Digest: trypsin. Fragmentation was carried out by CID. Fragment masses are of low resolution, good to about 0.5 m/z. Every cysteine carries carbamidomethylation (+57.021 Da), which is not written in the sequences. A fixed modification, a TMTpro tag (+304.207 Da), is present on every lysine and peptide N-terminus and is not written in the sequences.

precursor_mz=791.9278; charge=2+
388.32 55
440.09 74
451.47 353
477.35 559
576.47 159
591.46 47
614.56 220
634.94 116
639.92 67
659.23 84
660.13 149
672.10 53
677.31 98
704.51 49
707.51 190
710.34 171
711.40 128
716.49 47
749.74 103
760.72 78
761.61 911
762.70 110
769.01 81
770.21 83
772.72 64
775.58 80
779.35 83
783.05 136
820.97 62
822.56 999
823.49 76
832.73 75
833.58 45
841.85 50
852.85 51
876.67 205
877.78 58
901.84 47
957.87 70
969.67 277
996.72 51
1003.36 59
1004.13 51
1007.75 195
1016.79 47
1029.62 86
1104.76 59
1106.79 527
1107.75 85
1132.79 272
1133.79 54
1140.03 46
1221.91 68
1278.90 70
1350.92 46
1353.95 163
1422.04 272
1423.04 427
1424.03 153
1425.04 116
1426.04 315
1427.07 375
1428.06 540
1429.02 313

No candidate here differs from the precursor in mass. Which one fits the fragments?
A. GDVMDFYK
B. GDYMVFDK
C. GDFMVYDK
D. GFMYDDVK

A
Looking at matched b and y ions, we get 13 for A, 6 for B, 5 for C and 4 for D.

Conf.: high, 99%
Peaks accounted for: y1+ = 451.47, y2+ = 614.56, y3+ = 761.61, y4+ = 876.67, y5+ = 1007.75, y6+ = 1106.79, y7+ = 1221.91, b2+ = 477.35, b3+ = 576.47, b4+ = 707.51, b5+ = 822.56, b6+ = 969.67, b7+ = 1132.79, a7+ = 1104.76, precursor-H2O++ = 783.05, y3+ 13C = 762.70, b5+ 13C = 823.49, y4+ 13C = 877.78, y6+ 13C = 1107.75, b7+ 13C = 1133.79